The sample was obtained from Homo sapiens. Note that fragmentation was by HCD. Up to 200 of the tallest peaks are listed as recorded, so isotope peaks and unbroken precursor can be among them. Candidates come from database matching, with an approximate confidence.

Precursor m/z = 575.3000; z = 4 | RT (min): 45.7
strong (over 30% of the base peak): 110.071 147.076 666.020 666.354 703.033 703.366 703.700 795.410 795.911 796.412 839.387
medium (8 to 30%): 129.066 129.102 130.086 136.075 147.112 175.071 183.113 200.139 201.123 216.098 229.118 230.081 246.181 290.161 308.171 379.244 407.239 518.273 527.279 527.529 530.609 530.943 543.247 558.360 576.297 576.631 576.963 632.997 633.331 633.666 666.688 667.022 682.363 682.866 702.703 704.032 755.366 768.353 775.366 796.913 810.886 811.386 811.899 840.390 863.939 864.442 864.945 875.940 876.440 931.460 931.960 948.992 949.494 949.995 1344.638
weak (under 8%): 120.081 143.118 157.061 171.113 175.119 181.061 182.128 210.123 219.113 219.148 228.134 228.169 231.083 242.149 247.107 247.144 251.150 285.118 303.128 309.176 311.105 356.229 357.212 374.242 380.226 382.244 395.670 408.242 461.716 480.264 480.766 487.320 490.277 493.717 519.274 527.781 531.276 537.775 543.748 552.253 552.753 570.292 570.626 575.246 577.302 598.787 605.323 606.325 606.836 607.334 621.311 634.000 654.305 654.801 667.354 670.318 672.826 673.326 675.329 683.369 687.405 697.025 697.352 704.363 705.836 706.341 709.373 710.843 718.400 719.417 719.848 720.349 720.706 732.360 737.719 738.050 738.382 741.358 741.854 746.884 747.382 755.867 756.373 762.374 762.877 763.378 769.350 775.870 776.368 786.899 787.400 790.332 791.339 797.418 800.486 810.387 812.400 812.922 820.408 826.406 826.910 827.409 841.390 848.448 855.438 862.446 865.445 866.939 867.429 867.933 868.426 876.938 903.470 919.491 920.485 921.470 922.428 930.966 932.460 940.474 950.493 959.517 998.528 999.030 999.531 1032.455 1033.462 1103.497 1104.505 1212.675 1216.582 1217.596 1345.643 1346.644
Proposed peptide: SSQVGLHPEYREDLEALQVK
Conf.: confident
PTMs: none; Molecular formula: C100H160N28O34; Calculated monoisotopic mass: 2297.1652 Da; Precursor error: +2.5 ppm; Share of listed intensity explained: 51%; Organism: Homo sapiens; Precursor neutral mass: 2297.171 Da; Order not fixed by the main ion series: G5-L6, Y10-D13
Annotated peaks: 795.410 -> y13++ | 795.911 -> y13++ isotope | 796.412 -> y13++ 2nd isotope | 666.354 -> y17+++ isotope | 147.076 -> a2 | 110.071 -> imm H | 666.020 -> y17+++ | 633.331 -> y16+++ isotope | 666.688 -> y17+++ 2nd isotope | 632.997 -> y16+++ | 175.071 -> b2 | 129.102 -> y1-H2O | 682.363 -> y11++ | 949.494 -> y16++ isotope | 147.112 -> y1 | 246.181 -> y2 | 633.666 -> y16+++ 2nd isotope | 682.866 -> y11++ isotope | 863.939 -> y14++ | 864.442 -> y14++ isotope | 308.171 -> internal-GLH | 948.992 -> y16++ | 136.075 -> imm Y | 530.943 -> y13+++ isotope | 796.913 -> y13++ 3rd isotope | 530.609 -> y13+++ | 216.098 -> internal-SQ | 130.086 -> y1-NH3 | 864.945 -> y14++ 2nd isotope | 949.995 -> y16++ 2nd isotope | 201.123 -> internal-DL-CO | 558.360 -> y5 | 407.239 -> internal-VGLH | 667.022 -> y17+++ 3rd isotope | 200.139 -> internal-QV-CO | 229.118 -> internal-DL | 800.486 -> y7 | 285.118 -> b3-H2O | 634.000 -> y16+++ 3rd isotope | 790.332 -> internal-PEYRED | 737.719 -> y19+++ | 357.212 -> y3-NH3 | 738.050 -> y19+++ isotope | 303.128 -> b3 | 143.118 -> internal-GL-CO | 374.242 -> y3 | 157.061 -> b2-H2O | 746.884 -> y12++ | 683.369 -> y11++ 2nd isotope | 531.276 -> y13+++ 2nd isotope | 738.382 -> y19+++ 2nd isotope | 228.134 -> internal-QV | 950.493 -> y16++ 3rd isotope | 999.030 -> y17++ isotope | 786.899 -> y13-NH3++ | 356.229 -> y3-H2O | 487.320 -> y4 | 687.405 -> y6 | 747.382 -> y12++ isotope | 228.169 -> y2-H2O | 787.400 -> y13-NH3++ isotope | 171.113 -> internal-GL | 251.150 -> internal-LH | 940.474 -> y16-NH3++ | 791.339 -> internal-PEYRED isotope | 865.445 -> y14++ 3rd isotope | 999.531 -> y17++ 2nd isotope | 309.176 -> internal-GLH isotope | 408.242 -> internal-VGLH isotope | 998.528 -> y17++ | 242.149 -> internal-LQ